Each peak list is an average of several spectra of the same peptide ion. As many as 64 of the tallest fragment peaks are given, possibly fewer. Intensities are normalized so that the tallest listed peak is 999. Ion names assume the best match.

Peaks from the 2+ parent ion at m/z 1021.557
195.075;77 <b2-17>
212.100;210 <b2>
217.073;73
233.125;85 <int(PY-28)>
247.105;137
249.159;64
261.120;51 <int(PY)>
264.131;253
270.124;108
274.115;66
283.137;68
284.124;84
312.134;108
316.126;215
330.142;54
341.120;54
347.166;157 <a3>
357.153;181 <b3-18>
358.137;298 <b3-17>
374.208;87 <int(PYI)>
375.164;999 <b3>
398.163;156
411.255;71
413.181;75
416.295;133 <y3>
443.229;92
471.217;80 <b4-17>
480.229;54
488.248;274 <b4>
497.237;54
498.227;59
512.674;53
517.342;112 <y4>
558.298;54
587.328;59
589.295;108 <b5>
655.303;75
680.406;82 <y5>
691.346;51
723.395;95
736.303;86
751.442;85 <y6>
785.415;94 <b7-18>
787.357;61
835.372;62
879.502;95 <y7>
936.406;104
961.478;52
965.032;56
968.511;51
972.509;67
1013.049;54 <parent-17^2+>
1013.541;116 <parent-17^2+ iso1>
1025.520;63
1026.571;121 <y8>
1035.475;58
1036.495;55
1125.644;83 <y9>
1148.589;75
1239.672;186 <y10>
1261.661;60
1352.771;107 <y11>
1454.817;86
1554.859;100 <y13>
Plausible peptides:
1. NPYITTLNVFQAYTLKR	almost certain
Chemical formula: C95H148N24O26
Theoretical neutral mass: 2041.0997 Da
Matched intensity: 56%
Bonds covered: 13 of 16
Source protein: Phosphoenolpyruvate carboxylase 1 (PEP1, P04711)
Protein's organism: Zea mays

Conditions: Sample species: Zea mays. Fragmentation: CID.